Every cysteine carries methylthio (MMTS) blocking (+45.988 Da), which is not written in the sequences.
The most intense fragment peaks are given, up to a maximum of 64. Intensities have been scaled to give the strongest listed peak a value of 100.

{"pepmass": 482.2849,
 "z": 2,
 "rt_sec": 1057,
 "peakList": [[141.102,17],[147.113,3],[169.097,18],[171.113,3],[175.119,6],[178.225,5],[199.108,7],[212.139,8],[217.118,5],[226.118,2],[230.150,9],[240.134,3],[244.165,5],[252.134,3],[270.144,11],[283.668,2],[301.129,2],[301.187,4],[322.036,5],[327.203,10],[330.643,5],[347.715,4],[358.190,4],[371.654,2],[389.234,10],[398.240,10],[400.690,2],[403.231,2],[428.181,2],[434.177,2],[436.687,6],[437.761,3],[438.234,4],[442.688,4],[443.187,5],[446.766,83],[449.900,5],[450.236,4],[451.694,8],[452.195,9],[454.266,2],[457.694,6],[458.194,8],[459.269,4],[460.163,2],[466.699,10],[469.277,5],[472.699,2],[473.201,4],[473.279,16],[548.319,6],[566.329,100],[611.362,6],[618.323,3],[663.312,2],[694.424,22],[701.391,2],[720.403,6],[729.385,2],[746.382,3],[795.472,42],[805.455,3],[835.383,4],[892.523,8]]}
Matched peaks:
y1	147.113
y2	244.165
y3	301.187
y5	469.277
y6	566.329
y6++	283.668
y7	694.424
y7++	347.715
y8	795.472
y9	892.523
y9++	446.766
b2	169.097
b3	270.144
b4	398.240
b8	720.403
y8-H2O++	389.234
y9-H2O++	437.761
b3-H2O	252.134
a2	141.102
precursor-H2O++	473.279
int(PT-CO)	171.113
int(PT)	199.108
int(TK-H2O)	212.139
int(PAG)	226.118
int(TK)	230.150
int(PTK)	327.203
Peptide call: APTKPPAGPK
Est. probability: 0.99
Elemental formula: C44H74N12O12
Calculated mass: 962.5549 Da
Matched intensity: 73%
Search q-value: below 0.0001
Observed mass: 962.555 Da

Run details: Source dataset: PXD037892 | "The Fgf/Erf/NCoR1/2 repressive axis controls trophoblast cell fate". Organism: Mus musculus. Conditions of this sample: strain: TSGFP trophoblast stem cell line; material: trophoblast stem cells; genotype: Tbl1x-3xFlag overexpression; treatment: PD0325901; dose: 3 µM; extract: anti-FLAG co-immunoprecipitation of nuclear extract, on-bead digest; method: Orbitrap Fusion Lumos. The sample was digested using trypsin. How were the ions fragmented? By HCD.